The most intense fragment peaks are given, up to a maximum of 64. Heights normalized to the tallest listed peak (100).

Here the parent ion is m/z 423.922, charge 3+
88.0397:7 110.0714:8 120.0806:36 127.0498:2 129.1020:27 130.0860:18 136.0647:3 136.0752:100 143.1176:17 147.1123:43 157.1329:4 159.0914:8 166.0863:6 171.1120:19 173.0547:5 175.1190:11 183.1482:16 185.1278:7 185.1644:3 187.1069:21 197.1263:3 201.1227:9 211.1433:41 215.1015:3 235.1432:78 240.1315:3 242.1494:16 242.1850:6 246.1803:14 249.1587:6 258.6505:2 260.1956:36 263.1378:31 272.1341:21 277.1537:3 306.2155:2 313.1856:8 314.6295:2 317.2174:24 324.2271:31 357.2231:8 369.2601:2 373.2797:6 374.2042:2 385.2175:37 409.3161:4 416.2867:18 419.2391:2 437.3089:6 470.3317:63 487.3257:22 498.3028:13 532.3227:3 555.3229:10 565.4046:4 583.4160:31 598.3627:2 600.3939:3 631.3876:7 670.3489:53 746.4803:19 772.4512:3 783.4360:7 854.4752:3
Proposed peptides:
- RDLLGDLAVAVK: 0.99
Modifications: none
Formula: C56H100N16O17
Explained intensity: 33%
Cleavages seen: 10 of 11
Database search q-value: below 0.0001
Source protein: alpha-L-fucosidase (PTTT1_LOCUS23447, A0A8J9TM94)
Precursor neutral mass: 1268.744 Da
Fragment assignments: {"147.11": "y_1 +K", "246.18": "y_2 +V", "317.22": "y_3 +A", "416.29": "y_4 +V", "487.33": "y_5 +A", "772.45": "y_8 +GDL", "272.13": "b_2 +RD", "385.22": "b_3 +L", "498.30": "b_4 +L", "555.32": "b_5 +G", "670.35": "b_6 +D", "783.44": "b_7 +L", "854.48": "b_8 +A", "129.10": "y_1-H2O", "130.09": "y_1-NH3", "357.22": "a_3", "242.15": "int AVA", "88.04": "immonium D"}

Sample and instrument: The sample was sourced from Phaeodactylum tricornutum. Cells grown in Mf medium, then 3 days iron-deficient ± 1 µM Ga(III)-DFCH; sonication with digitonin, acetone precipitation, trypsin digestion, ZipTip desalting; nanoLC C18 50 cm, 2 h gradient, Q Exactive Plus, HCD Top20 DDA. Recorded for this sample: material: cells. Digestion: trypsin. Spectra were acquired on Q Exactive Plus.